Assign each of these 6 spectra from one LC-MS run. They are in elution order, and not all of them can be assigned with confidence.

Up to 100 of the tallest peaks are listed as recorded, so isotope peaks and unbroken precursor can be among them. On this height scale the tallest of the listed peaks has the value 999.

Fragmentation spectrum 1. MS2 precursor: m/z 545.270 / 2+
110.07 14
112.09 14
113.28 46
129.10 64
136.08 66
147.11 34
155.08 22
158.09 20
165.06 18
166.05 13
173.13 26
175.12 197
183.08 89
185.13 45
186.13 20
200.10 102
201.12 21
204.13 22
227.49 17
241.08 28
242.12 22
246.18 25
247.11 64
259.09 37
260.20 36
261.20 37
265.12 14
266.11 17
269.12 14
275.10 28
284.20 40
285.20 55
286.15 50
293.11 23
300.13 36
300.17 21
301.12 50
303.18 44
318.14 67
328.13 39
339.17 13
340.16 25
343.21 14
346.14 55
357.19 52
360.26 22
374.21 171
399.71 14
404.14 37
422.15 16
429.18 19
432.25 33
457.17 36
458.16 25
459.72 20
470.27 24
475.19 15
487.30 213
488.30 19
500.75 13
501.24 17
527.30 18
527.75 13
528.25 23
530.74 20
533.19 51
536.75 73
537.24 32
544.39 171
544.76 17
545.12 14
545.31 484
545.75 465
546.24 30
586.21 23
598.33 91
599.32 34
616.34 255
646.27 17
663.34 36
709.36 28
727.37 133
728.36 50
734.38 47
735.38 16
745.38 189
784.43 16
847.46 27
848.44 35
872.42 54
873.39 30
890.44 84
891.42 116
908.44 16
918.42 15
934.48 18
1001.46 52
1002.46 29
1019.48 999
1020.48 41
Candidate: AQYEQ(-nh3)IAQR [likely, 70%]
Explained peaks: imm(R-NH3) 112.09, imm(Y) 136.08, y1-NH3 158.09, y1 175.12, b2-NH3 183.08, b2 200.10, y2-NH3 286.15, y2 303.18, b3-NH3 346.14, y3-NH3 357.19, y3 374.21, int(YEQ(-nh3)) 404.14, y4-NH3 470.27, b4-NH3 475.19, y4 487.30, y8-H2O++ 500.75, y8-NH3++ 501.24, p-NH3++ 536.75, b5-NH3 586.21, y5 598.33, y6-H2O 709.36, y6 727.37, y7-H2O 872.42, y7 890.44, y8-NH3 1001.46, y8-NH3 isotope 1002.46

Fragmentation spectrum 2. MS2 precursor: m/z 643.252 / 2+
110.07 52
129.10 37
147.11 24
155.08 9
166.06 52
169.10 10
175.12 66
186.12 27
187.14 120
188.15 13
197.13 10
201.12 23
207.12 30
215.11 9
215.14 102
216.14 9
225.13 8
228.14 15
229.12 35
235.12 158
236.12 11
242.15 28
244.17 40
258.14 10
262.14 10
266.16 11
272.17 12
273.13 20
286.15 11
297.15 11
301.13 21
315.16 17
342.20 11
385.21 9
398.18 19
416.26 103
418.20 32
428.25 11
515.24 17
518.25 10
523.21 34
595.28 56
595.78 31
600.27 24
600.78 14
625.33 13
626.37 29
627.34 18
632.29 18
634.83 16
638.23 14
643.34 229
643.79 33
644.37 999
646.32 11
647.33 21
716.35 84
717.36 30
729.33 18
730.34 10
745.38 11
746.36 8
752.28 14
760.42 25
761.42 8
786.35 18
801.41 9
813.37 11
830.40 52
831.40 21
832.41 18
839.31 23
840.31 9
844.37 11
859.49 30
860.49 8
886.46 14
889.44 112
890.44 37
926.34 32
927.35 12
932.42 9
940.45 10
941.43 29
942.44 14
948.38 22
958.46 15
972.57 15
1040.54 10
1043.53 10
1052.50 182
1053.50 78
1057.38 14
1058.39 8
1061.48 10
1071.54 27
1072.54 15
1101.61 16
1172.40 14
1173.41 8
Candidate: IDMSSNN(deam)GC(cam)MR [probable, 90%]
Modifications: deamidation on N7 and carbamidomethylation on C9 | Formula: C47H80N16O20S3 | Calculated monoisotopic mass: 1284.4897 Da | From protein: Bifunctional glutamate/proline--tRNA ligase (EPRS1, A0AAA9TMZ2) | Location: 342-352 | Order not shown by the fragments: G8-M10
Explained peaks: y1 175.12, a2 201.12, b2 229.12, y4 523.21, y5 638.23, y6 752.28, y7 839.31, y7 isotope 840.31, y8 926.34, y8 isotope 927.35, y9 1057.38, y9 isotope 1058.39, y10 1172.40, y10 isotope 1173.41

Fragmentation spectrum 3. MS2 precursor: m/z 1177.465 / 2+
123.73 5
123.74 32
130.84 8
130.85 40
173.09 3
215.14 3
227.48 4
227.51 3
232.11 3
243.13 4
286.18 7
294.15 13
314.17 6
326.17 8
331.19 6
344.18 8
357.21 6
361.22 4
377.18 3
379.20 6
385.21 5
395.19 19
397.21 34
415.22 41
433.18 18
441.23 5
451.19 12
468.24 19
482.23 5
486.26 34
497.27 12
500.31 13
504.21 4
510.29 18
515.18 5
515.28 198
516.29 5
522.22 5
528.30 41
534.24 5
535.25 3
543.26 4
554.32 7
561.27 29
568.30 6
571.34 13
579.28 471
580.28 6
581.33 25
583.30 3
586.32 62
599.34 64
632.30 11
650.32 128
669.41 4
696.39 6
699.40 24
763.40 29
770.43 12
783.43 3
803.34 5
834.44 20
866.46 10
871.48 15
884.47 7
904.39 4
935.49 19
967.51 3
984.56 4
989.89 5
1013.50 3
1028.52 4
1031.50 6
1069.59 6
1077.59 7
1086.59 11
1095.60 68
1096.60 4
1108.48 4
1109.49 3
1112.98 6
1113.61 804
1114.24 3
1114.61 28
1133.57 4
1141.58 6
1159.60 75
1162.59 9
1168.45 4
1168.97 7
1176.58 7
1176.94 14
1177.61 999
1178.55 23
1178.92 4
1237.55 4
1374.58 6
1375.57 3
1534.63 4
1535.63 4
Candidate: no peptide assigned

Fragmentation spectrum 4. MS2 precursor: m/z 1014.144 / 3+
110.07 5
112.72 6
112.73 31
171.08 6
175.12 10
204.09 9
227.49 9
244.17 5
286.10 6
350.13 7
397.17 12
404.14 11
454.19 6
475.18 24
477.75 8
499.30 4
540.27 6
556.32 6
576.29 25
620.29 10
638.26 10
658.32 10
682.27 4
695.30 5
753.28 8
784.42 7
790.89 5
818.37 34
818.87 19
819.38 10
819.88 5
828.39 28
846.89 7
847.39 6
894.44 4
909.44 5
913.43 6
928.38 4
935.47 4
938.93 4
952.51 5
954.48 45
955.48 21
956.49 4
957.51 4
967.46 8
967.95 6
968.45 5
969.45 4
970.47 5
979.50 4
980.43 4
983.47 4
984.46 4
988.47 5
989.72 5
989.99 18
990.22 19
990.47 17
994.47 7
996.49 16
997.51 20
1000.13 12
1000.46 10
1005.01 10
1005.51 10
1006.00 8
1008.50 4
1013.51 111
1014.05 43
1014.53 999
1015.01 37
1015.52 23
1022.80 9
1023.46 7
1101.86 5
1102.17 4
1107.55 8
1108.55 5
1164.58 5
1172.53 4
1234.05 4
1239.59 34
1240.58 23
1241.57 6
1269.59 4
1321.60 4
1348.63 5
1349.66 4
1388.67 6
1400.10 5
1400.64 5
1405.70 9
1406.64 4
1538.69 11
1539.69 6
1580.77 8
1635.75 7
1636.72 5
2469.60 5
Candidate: GPQGLQGQQGGVGP(ox)AGPP(ox)GEP(ox)GDP(ox)GPMGPVGAR [likely, 70%]
Explained peaks: y1 175.12, int(P(ox)GD) 286.10, int(PP(ox)GE) 397.17, y10++ 477.75, y5 499.30, y6 556.32, y13++ 620.29, y8 784.42, y17++ 818.37, y17++ isotope 818.87, y18++ 846.89, y18++ isotope 847.39, b9 894.44, y20++ 938.93, y10 954.48, y10 isotope 955.48, y10 2nd isotope 956.49, y21++ 967.46, b11-H2O 990.47, b11 1008.50, b12 1107.55, b12 isotope 1108.55, b13 1164.58, y13 1239.59, b15 1348.63, b16-NH3 1388.67, b16 1405.70, y16 1538.69, y16 isotope 1539.69, y17 1635.75

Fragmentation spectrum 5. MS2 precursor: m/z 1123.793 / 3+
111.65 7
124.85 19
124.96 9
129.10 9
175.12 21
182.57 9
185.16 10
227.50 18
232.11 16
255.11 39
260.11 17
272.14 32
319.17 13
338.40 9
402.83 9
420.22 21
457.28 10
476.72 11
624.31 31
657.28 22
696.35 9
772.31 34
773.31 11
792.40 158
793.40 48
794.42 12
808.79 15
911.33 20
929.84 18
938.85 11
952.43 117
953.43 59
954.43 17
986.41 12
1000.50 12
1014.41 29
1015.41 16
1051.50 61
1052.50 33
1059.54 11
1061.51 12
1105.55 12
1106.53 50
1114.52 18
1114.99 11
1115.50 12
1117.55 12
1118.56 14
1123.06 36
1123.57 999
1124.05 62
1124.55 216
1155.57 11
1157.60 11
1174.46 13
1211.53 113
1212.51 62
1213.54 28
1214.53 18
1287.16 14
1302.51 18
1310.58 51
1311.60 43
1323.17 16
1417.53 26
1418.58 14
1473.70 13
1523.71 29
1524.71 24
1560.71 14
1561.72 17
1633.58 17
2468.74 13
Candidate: DRPC(cam)QN(deam)GGQC(cam)QDSESSSYVC(cam)VC(cam)PAGFTGSR picked at isotope +2 [probable, 90%]
Modifications: carbamidomethylation on C4, deamidation on N6, carbamidomethylation on C10, carbamidomethylation on C20 and carbamidomethylation on C22 | Formula: C132H203N43O53S4 | Calculated monoisotopic mass: 3366.3394 Da | From protein: Basement membrane-specific heparan sulfate proteoglycan core protein (HSPG2, A0AAA9TDR0) | Location: 3860-3889 | Order not shown by the fragments: D1-R2, P3-Q5, G7-Q9, S13-E14, S17-Y18, P23-A24, G25-F26, G28-S29
Explained peaks: y1 175.12, b2-NH3 255.11, int(VC(cam)) 260.11, b2 272.14, y3 319.17, y4 420.22, y9++ 476.72, y6 624.31, b5 657.28, b6 772.31, b6 isotope 773.31, y8 792.40, y8 isotope 793.40, b14-NH3++ 808.79, b17-H2O++ 938.85, y9 952.43, y9 isotope 953.43, y9 2nd isotope 954.43, a9 986.41, b9 1014.41, b9 isotope 1015.41, y10 1051.50, b10 1174.46, y11 1211.53, b11 1302.51, y12 1310.58, y12 isotope 1311.60, b12 1417.53, y14 1560.71, y14 isotope 1561.72, b14 1633.58

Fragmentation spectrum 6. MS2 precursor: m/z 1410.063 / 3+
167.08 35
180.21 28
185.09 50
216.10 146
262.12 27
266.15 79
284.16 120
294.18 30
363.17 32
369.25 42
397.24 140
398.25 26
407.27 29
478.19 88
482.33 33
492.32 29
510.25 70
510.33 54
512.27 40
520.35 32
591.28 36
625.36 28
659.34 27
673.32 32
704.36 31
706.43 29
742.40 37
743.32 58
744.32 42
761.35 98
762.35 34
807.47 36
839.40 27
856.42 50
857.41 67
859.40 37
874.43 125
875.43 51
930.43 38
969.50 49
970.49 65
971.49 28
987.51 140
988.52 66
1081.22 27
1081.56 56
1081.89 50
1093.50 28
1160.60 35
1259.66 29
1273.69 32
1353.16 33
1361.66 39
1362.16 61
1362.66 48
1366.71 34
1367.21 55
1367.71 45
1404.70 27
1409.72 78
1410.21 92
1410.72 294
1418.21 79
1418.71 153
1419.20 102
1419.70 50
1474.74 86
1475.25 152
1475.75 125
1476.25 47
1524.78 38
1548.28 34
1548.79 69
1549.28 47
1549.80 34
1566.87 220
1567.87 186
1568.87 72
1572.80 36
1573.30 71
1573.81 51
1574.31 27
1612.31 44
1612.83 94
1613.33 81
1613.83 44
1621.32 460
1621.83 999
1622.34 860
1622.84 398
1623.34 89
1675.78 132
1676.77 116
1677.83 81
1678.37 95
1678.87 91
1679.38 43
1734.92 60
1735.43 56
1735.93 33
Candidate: TNFDPSVLLPPSLDYWAYSGSLTHPPLHESVTWIIFK [confident, 99%]
Modifications: none | Formula: C202H291N45O55 | Calculated monoisotopic mass: 4227.1357 Da | Order not shown by the fragments: T1-N2, P5-V7, P11-D14, Y15-H24, P25-V31, F36-K37
Explained peaks: b2 216.10, int(PSV-H2O) 266.15, int(PSV) 284.16, y2 294.18, b3 363.17, int(PSVL) 397.24, int(PSVL) isotope 398.25, y3 407.27, b4 478.19, int(PPSLD) 510.25, int(PSVLL) 510.33, y4 520.35, int(PPSLDY) 673.32, y5 706.43, b7 761.35, int(PSLDYW) 762.35, y6 807.47, b8-H2O 856.42, b8-NH3 857.41, b8 874.43, b8 isotope 875.43, b9-H2O 969.50, b9-NH3 970.49, b9-NH3 isotope 971.49, b9 987.51, b9 isotope 988.52, y23++ 1366.71, y23++ isotope 1367.21, y23++ 2nd isotope 1367.71, y13 1566.87, y13 isotope 1567.87, y13 2nd isotope 1568.87, y27++ 1572.80, y27++ isotope 1573.30, y27++ 2nd isotope 1573.81, y27++ 3rd isotope 1574.31, y28-H2O++ 1612.31, y28-H2O++ isotope 1612.83, y28-H2O++ 2nd isotope 1613.33, y28-H2O++ 3rd isotope 1613.83, y28++ 1621.32, y28++ isotope 1621.83, y28++ 2nd isotope 1622.34, y28++ 3rd isotope 1622.84

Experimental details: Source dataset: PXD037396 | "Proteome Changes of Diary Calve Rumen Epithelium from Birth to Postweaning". Sample source (organism): Bos taurus. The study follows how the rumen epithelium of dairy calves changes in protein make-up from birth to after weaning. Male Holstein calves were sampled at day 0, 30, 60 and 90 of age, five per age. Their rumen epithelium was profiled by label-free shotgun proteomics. Digestion was done with trypsin. The mass spectrometer used was Q Exactive HF, with HCD as the fragmentation method.